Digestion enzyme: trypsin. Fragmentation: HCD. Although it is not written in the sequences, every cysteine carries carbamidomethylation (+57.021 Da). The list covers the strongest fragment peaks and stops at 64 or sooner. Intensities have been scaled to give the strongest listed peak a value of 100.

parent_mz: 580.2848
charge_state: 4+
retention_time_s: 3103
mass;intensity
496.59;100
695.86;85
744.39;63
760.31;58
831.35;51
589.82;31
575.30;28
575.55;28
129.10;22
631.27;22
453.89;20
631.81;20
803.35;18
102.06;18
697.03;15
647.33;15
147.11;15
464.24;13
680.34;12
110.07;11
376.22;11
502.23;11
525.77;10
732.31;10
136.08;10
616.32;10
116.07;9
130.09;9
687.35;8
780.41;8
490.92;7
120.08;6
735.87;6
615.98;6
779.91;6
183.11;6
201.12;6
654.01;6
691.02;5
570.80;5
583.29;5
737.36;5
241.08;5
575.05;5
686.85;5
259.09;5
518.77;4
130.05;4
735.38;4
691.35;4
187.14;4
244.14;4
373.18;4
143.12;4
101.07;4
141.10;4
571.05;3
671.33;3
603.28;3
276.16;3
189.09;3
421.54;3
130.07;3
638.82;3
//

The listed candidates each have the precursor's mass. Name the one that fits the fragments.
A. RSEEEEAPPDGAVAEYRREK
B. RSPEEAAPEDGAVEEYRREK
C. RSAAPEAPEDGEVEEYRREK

Chosen: A (RSEEEEAPPDGAVAEYRREK).

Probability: 0.99
Explained peaks:
y13+++ 496.59
y12++ 695.86
y13++ 744.39
b6+ 760.31
b7+ 831.35
y10++ 589.82
y1-H2O+ 129.10
b5+ 631.27
a7+ 803.35
immonium E 102.06
y11++ 647.33
y1+ 147.11
y12+++ 464.24
y5++ 376.22
b4+ 502.23
a6+ 732.31
immonium Y 136.08
y1-NH3+ 130.09
y12-NH3++ 687.35
y14++ isotope 780.41
y13-NH3++ 735.87
y14++ 779.91
EE-H2O internal 241.08
y12-H2O++ 686.85
EE internal 259.09
y13-H2O++ 735.38
b2+ 244.14
b3+ 373.18
y2+ 276.16
y11-NH3++ 638.82